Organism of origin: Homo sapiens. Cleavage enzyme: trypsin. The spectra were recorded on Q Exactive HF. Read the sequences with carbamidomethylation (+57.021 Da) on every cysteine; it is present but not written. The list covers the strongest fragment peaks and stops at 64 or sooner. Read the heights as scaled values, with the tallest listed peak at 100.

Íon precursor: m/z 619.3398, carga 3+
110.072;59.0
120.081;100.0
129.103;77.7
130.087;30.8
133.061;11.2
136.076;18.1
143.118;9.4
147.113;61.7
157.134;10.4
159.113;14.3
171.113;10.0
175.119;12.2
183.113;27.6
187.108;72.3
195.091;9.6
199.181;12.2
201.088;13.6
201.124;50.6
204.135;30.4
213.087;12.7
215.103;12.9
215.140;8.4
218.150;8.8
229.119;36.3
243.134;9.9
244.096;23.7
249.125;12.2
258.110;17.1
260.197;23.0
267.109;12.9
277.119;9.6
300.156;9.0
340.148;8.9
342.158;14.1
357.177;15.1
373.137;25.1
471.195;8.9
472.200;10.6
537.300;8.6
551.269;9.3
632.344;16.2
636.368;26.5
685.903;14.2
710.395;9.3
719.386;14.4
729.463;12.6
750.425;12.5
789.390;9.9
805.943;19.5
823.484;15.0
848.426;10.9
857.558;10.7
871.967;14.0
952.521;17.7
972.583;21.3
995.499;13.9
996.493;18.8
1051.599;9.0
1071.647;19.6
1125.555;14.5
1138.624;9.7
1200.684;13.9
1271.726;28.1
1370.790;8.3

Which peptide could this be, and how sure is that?
#1 LDQEVAEVDKNIELLK - very high, 99%

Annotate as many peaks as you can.
  129.103 y1-H2O
  130.087 y1-NH3
  147.113 y1
  201.124 a2
  229.119 b2
  260.197 y2
  300.156 EVA internal
  340.148 b3-NH3
  357.177 b3
  373.137 DQE internal
  636.368 y11^2
  685.903 y12^2
  729.463 y6
  750.425 y13^2
  805.943 y14-NH3^2
  857.558 y7
  871.967 y15^2
  972.583 y8
  1071.647 y9
  1200.684 y10
  1271.726 y11
  1370.790 y12

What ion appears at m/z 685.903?
The m/z 685.903 peak is y12^2, meaning the last 12 residues (VAEVDKNIELLK), charge 2+.

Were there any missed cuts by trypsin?
1, C-terminal to K10.

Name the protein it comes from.
Tumor susceptibility gene 101 protein (TSG101, Q99816), residues 277 to 292.